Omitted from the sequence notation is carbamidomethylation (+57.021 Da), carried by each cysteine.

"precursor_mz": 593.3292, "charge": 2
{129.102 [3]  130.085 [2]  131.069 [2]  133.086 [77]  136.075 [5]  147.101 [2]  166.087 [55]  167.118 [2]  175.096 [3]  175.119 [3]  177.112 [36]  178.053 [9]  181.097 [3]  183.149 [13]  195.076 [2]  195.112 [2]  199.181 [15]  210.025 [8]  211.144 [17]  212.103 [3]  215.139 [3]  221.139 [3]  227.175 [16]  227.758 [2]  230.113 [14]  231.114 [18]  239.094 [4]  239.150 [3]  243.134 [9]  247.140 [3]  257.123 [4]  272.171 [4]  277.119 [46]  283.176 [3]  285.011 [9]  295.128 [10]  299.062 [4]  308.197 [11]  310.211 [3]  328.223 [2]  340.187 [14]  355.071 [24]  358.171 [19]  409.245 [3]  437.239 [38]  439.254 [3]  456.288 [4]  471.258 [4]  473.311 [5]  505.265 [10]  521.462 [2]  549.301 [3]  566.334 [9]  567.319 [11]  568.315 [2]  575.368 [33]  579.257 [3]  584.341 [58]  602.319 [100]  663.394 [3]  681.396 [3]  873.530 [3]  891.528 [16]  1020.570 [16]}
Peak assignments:
* 166.087 = y1
* 295.128 = y2
* 505.265 = y4
* 602.319 = y5
* 227.175 = b2
* 328.223 = b3
* 456.288 = b4
* 584.341 = b5
* 681.396 = b6
* 891.528 = b8
* 1020.570 = b9
* 277.119 = y2-H2O
* 310.211 = b3-H2O
* 439.254 = b4-NH3
* 566.334 = b5-H2O
* 567.319 = b5-NH3
* 873.530 = b8-H2O
* 199.181 = a2
* 167.118 = internal PP-CO
* 183.149 = internal PL-CO
* 195.112 = internal PP
* 211.144 = internal PL
* 212.103 = internal TQ-H2O
* 215.139 = internal LT
* 230.113 = internal TQ
* 243.134 = internal LE
* 257.123 = internal QQ
* 308.197 = internal PPL
* 340.187 = internal PLE
* 358.171 = internal TQQ
* 437.239 = internal PPLE
* 471.258 = internal LTQQ
Possible identities:
1) LLTQQPPLEF - 99%
Mods: none; Chemical formula: C56H88N12O16; Error: -0.2 ppm; Cleavages seen: 7 of 9; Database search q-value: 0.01; Protein: H/ACA ribonucleoprotein complex subunit 3 (nop10, Q54J26); Position in protein: 55-64; Neutral mass: 1184.644 Da; Specificity: one end was not made by the enzyme; Order taken from the database: P7-L8

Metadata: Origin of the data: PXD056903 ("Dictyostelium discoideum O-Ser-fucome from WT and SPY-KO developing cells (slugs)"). The sample was prepared from Dictyostelium discoideum. Experimental condition: strain: AX3; genotype: wild type; treatment: immunoprecipitation with anti-O-Ser-fucose antibody; extract: anti-FOS immunoprecipitate. Proteolysis: trypsin. Instrument used: Q Exactive Plus. Fragmentation used: HCD.